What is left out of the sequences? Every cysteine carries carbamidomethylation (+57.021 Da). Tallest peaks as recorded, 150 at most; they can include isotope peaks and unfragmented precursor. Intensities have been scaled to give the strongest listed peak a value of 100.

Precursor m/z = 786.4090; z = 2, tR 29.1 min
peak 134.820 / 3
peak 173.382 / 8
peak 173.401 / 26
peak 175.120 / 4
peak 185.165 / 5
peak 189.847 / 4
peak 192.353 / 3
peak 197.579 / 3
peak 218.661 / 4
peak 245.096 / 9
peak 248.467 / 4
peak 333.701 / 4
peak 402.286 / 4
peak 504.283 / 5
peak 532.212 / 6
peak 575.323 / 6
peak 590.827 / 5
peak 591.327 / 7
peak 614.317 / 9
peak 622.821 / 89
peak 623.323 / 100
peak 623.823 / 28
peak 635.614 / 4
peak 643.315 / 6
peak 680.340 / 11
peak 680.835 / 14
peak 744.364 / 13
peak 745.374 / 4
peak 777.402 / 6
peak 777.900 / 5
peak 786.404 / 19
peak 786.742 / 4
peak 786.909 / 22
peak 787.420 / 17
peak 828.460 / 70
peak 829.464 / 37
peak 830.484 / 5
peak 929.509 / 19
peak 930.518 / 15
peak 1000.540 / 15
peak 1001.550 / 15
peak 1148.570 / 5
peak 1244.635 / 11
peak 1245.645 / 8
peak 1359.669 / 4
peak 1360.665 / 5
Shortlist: {"VLDPM[Oxidation]ATPGVASIER": "secure"}
Modified residues: oxidation on M5; Elemental formula: C67H114N18O23S; Theoretical neutral mass: 1570.8025 Da; Share of listed intensity explained: 74%; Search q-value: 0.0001; Organism: Ferrimicrobium acidiphilum; Observed mass: 1570.803 Da; Stretches of unproven order: V1-L2, P4-M5, P8-V10, S12-E14
Ion assignments: 623.323 y12 2+ M+1, 622.821 y12 2+, 828.460 y8, 829.464 y8 M+1, 623.823 y12 2+ M+2, 929.509 y9, 1000.540 y10, 1001.550 y10 M+1, 930.518 y9 M+1, 744.364 b7, 1244.635 y12, 680.340 y13 2+, 245.096 internal PM[Oxidation], 1245.645 y12 M+1, 777.402 p-H2O 2+, 643.315 b6, 575.323 y5, 185.165 a2, 1360.665 y13 M+1, 777.900 p-H2O 2+ M+1, 590.827 y12-CH4SO 2+, 504.283 y4, 1359.669 y13, 745.374 b7 M+1, 175.120 y1

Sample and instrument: Sample organism: Ferrimicrobium acidiphilum DSM 19497. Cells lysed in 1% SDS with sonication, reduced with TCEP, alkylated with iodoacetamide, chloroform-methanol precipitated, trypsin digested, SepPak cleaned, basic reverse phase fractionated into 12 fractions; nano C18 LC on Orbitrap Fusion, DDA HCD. Experimental condition: run type: fraction series; strain: DSM 19497; material: cells; fraction: basic reverse phase fraction 08. Proteins were proteolysed with trypsin. Fragmentation: HCD; instrument: Orbitrap Fusion.